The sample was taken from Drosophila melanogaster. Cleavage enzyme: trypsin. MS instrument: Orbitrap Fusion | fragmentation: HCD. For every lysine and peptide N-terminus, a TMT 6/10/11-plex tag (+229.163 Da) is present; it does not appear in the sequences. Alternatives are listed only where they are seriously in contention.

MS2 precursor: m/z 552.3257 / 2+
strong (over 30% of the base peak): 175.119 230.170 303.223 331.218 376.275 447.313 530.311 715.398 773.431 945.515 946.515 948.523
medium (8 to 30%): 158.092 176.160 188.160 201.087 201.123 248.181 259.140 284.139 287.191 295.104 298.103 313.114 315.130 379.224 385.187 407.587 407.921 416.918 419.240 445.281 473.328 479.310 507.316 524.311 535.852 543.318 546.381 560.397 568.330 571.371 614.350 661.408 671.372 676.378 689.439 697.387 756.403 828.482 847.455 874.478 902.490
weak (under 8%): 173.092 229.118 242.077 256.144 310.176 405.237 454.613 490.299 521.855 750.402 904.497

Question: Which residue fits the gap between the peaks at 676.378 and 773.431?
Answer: The spacing comes out at 97.053. That corresponds to proline (P), residue mass 97.053.

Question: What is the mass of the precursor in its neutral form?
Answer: 1102.637 Da, i.e. (m/z − 1.00728) × 2.

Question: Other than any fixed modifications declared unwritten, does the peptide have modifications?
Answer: No, none.

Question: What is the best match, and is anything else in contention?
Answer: TPWTLTR (99%)

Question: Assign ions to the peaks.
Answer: y1 = 175.119; y4 = 490.299; y5 = 676.378; y6 = 773.431; b1 = 331.218; b3 = 614.350; b4 = 715.398; b5 = 828.482; y1-NH3 = 158.092; y2-NH3 = 259.140; y6-NH3 = 756.403; b4-H2O = 697.387; a1 = 303.223; precursor-H2O²⁺ = 543.318; int(PWT) = 385.187; intact tag = 230.170